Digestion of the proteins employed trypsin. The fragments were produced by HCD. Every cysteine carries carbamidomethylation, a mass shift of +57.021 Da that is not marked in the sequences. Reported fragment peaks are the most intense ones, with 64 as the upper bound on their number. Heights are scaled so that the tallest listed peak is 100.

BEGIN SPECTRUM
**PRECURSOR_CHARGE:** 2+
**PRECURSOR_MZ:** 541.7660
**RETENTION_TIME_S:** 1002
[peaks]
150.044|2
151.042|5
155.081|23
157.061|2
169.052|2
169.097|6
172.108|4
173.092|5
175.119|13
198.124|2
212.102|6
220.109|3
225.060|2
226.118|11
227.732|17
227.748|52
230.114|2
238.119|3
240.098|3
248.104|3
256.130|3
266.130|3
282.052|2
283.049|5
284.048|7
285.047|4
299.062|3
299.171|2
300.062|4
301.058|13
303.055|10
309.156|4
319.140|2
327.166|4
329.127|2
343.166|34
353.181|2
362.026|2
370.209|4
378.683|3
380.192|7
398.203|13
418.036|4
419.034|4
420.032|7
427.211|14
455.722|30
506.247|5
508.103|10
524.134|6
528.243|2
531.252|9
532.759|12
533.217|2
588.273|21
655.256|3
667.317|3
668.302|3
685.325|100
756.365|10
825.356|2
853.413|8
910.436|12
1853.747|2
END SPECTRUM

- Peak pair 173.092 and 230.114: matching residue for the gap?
  Spacing 57.022 -> glycine (G), residue mass 57.021.

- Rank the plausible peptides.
  ATGPAPGPSGDR (99%)

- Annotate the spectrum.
  m/z 155.081: b2-H2O
m/z 169.097: internal PA
m/z 173.092: b2
m/z 175.119: y1
m/z 212.102: b3-H2O
m/z 226.118: internal GPA
m/z 230.114: b3
m/z 238.119: internal TGP-H2O
m/z 256.130: internal TGP
m/z 299.171: a4
m/z 309.156: b4-H2O
m/z 327.166: b4
m/z 343.166: y7²⁺
m/z 370.209: a5
m/z 378.683: y8²⁺
m/z 380.192: b5-H2O
m/z 398.203: b5
m/z 427.211: y9²⁺
m/z 455.722: y10²⁺
m/z 506.247: y11²⁺
m/z 531.252: y5
m/z 532.759: p-H2O²⁺
m/z 588.273: y6
m/z 667.317: y7-H2O
m/z 668.302: y7-NH3
m/z 685.325: y7
m/z 756.365: y8
m/z 853.413: y9
m/z 910.436: y10